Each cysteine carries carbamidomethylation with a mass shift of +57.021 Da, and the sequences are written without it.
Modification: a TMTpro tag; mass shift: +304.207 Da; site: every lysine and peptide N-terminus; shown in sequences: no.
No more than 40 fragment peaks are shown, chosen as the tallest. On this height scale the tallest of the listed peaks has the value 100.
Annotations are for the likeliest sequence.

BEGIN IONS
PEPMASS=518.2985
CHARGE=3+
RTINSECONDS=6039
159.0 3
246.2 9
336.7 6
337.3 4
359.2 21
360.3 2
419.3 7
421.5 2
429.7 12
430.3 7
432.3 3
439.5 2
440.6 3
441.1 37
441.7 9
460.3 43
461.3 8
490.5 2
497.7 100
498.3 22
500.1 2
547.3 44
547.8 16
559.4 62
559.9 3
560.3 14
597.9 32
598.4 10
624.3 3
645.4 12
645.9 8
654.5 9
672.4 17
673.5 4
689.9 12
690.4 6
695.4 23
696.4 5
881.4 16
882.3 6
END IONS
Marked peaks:
mz,ion
497.7,b6++
559.4,y5
547.3,b7++
460.3,y4
441.1,b5++
597.9,b8++
695.4,b4
359.2,y3
672.4,y6
881.4,b5
645.4,b9-H2O++
689.9,b10++
429.7,y7++
654.5,b9++ or y6-H2O
246.2,y2
461.3,y4 M+1
336.7,y6++
882.3,b5 M+1
696.4,b4 M+1
673.5,y6 M+1
159.0,immonium W
624.3,b3
432.3,b5-H2O++
360.3,y3 M+1
Sequence: DFGAWLVTIAR
Conf.: 0.99
Alternatives: none close
Formula: C67[13C]7H114N16[15N]2O18
Calculated mass: 1551.8734 Da
Bond coverage: 8 of 10
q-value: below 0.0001

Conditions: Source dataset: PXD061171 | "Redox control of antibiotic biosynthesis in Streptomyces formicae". Source organism: Streptomyces formicae. The sample: material: whole-cell biomass; medium: SFM agar; time: 5 days growth. Proteins were proteolysed with trypsin. How were the spectra acquired? On Orbitrap Eclipse, using CID. Fragments were measured at unit resolution, so match them within 0.5 m/z.